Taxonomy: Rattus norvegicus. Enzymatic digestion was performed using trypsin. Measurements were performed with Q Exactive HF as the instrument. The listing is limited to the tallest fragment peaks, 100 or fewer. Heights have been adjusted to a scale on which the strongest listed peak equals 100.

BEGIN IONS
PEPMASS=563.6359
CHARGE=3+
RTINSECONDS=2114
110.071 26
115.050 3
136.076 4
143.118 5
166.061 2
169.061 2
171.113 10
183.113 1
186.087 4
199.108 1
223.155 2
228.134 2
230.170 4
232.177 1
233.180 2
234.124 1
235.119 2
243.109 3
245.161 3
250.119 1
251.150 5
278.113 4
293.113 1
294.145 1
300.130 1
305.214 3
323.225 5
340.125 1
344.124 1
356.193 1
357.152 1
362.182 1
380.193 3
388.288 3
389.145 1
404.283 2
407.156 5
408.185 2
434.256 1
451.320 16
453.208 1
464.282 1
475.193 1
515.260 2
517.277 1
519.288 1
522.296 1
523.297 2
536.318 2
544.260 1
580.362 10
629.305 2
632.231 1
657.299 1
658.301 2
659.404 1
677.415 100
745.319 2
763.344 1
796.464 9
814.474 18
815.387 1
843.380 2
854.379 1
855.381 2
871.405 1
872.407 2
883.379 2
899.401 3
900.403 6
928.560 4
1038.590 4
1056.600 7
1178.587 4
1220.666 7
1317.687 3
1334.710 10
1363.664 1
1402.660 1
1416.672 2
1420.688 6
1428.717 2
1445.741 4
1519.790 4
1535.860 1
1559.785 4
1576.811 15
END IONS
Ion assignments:
- y3, 677.42
- immonium H, 110.07
- y4, 814.47
- y1, 451.32
- b2, 171.11
- y2, 580.36
- y4-H2O, 796.46
- y6, 1056.60
- internal LH, 251.15
- internal NYE, 407.16
- a2, 143.12
- internal NY, 278.11
- internal GQ, 186.09
- immonium Y, 136.08
- y6-H2O, 1038.59
- internal ELH, 380.19
- intact tag, 305.21
- internal GG, 115.05
- internal QN, 243.11
- b3, 228.13
- internal HP, 235.12
- internal LH-CO, 223.16
- b7-NH3, 745.32
- internal ELH-H2O, 362.18
- internal YE, 293.11
- internal NY-CO, 250.12
- internal NYE-H2O, 389.15
- internal GGQN, 357.15
- y3-H2O, 659.40
- internal GQN, 300.13
- y5(2+), 464.28
- b5-NH3, 453.21
- b4, 356.19
Candidate: LGGQNYELHPEK[TMTpro] [confident, 99%]
Mods: a TMTpro tag on K12
Elemental formula: C69[13C]7H118N18[15N]2O23
Calculated monoisotopic mass: 1687.8854 Da
Explained intensity: 65%
Cleavages seen: 9 of 11
Source protein: Cathepsin D (Ctsd, P24268)
Protein positions: 337-348
Protein's organism: Rattus norvegicus
Observed mass: 1687.886 Da
Order taken from the database: L1-G2, N5-Y6